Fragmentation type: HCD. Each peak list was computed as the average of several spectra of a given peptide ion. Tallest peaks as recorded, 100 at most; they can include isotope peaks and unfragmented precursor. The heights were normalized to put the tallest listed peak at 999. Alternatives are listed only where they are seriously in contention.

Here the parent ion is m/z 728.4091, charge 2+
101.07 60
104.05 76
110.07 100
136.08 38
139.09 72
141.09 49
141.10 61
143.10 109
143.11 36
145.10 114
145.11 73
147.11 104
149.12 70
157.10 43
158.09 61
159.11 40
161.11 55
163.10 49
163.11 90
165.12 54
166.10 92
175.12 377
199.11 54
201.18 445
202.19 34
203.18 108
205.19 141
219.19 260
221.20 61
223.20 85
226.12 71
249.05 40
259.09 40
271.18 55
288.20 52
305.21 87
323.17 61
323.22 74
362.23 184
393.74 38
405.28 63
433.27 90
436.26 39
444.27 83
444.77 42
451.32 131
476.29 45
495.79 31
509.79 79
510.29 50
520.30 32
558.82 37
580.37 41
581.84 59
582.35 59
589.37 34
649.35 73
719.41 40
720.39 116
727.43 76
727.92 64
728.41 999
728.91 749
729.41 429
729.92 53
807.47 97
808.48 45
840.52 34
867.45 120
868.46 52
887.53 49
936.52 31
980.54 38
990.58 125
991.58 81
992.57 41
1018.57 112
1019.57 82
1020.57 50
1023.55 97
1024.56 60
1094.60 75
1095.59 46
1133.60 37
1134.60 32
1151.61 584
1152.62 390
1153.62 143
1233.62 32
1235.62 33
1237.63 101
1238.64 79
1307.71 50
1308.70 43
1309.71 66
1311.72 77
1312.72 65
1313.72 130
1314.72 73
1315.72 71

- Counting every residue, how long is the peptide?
  Residues: 11.

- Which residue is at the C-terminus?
  Arginine [R].

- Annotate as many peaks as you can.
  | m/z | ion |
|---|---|
| 175.12 | y(1) +R |
| 288.20 | y(2) +L |
| 476.29 | y(4) +ST |
| 589.37 | y(5) +I |
| 807.47 | y(7) +AF |
| 936.52 | y(8) +E |
| 1023.55 | y(9) +S |
| 1094.60 | y(10) +A |
| 362.23 | b(1) +[iTRAQ8plex]-G |
| 433.27 | b(2) +A |
| 520.30 | b(3) +S |
| 649.35 | b(4) +E |
| 720.39 | b(5) +A |
| 867.45 | b(6) +F |
| 980.54 | b(7) +I |
| 158.09 | y(1)-NH3 |
| 271.18 | y(2)-NH3 |
| 405.28 | a(2) |
| 719.41 | prec-H2O²⁺ |
| 728.41 | prec²⁺ |
| 305.21 | tag ion |
| 728.91 | prec²⁺ 13C |
| 729.41 | prec²⁺ 13C2 |
| 729.92 | prec²⁺ 13C3 |
| 808.48 | y(7) 13C |
| 868.46 | b(6) 13C |
| 1024.56 | y(9) 13C |
| 1095.59 | y(10) 13C |

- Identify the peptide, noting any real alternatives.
  [iTRAQ8plex]-GASEAFISTLR (near certain, 99%)

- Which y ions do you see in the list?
  y1, y2, y4, y5, y7, y8, y9 and y10.

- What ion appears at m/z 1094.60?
  The annotation at m/z 1094.60 is y(10), which stands for the last 10 residues (ASEAFISTLR), charge 1+.

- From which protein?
  Ribosomal large subunit pseudouridine synthase D (rluD, P33643), residues 262 to 272.

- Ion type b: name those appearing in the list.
  b1, b2, b3, b4, b5, b6 and b7.